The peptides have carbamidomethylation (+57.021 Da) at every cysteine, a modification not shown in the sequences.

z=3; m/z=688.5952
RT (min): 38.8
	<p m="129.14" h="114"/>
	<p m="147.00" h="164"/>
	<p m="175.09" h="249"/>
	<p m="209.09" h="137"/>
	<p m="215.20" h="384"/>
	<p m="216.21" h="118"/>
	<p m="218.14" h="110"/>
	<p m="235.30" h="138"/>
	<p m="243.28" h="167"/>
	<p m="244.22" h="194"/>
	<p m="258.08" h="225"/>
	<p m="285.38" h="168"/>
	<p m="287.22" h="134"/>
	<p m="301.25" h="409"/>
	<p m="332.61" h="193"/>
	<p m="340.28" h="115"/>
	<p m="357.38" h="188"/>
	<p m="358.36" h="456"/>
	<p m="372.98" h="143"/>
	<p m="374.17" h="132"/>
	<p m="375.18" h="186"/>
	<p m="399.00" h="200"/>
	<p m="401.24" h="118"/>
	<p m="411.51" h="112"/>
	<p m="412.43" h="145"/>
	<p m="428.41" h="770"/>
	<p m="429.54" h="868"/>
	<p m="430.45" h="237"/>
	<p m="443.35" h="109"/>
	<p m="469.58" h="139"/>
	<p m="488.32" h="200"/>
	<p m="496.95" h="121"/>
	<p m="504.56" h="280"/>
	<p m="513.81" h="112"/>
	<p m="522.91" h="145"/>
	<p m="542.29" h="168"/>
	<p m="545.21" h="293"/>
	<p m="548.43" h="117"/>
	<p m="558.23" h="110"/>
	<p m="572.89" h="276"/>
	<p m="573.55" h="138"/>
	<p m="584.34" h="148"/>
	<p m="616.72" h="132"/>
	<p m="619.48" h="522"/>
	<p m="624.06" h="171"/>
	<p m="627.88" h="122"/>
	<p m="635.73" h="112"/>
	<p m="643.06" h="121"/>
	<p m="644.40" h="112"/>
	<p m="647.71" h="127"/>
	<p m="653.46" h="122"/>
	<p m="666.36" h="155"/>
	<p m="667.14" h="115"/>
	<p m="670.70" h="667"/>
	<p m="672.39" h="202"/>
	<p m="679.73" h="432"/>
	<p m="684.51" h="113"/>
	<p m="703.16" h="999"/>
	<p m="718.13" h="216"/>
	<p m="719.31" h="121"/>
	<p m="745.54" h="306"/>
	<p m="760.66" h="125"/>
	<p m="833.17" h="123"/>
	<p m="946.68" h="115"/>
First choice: GDQEDDPGCQEDVDEAER
ID confidence: firm
Runners-up: none close
Molecular formula: C78H118N24O40S
Calculated mass: 2062.7658 Da
Precursor mass error: -1.0 ppm
Matched intensity: 21%
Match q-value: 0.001
Source protein: Sodium/potassium/calcium exchanger 1 (Slc24a1, Q91WD8)
Protein positions: 701-718
Protein's organism: Mus musculus
Observed mass: 2062.764 Da
Residues the ladder does not order: G1-D2, E4-D5, P7-V13, D14-E15, A16-E17
Labelled peaks: 175.09 -> y1 | 287.22 -> y2-NH3 | 301.25 -> b3 | 375.18 -> y3 | 545.21 -> b5 | 619.48 -> y5 | 703.16 -> y12++ | 760.66 -> y13++ | 946.68 -> y16++

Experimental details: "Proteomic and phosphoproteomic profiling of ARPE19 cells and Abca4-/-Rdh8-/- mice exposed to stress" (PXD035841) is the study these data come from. The study's record names Homo sapiens and Mus musculus. Protease for the digest: trypsin. Precursors were fragmented using HCD; instrument: Orbitrap Fusion Lumos. Fragment m/z values are accurate only to about 0.5.